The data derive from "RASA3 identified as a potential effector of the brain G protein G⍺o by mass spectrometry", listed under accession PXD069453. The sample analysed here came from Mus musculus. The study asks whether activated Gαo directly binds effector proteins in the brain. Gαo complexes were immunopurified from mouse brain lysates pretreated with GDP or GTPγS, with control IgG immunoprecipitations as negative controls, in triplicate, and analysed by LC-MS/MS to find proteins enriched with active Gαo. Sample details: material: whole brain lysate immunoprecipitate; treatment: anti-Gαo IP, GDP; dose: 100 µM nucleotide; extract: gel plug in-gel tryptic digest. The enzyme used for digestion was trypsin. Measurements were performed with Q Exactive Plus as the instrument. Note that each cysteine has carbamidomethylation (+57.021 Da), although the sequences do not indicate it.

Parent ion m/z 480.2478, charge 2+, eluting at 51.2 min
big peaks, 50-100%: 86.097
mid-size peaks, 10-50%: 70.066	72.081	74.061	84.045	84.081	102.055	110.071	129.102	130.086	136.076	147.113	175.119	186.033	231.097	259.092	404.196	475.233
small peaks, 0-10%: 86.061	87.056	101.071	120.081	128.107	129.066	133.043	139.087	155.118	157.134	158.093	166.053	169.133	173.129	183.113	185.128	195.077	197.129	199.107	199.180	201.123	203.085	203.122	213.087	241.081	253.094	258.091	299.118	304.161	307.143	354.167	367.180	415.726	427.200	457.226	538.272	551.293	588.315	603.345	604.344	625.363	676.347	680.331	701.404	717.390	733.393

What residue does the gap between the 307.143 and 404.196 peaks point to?
Spacing 97.053 -> proline (P), residue mass 97.053.

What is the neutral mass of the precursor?
Result 958.481 Da; calc: (m/z − 1.00728) × 2.

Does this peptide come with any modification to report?
Nope.

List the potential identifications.
EEIIAPCK, near certain, 99%

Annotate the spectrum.
70.066	immonium P
84.045	immonium E-H2O
84.081	immonium K-NH3
86.097	immonium L/I
102.055	a1
129.102	y1-H2O
130.086	y1-NH3
133.043	immonium C(cam)
147.113	y1
157.134	internal-IA-CO
185.128	internal-IA
231.097	a2
241.081	b2-H2O
258.091	internal-PC
259.092	b2
307.143	y2
354.167	b3-H2O
404.196	y3
415.726	y7^2
475.233	y4
588.315	y5
701.404	y6

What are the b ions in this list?
b2.

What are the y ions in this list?
y1, y2, y3, y4, y5, y6 and y7.

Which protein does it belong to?
Rho-associated protein kinase 2 (Rock2, P70336), residues 1309 to 1316.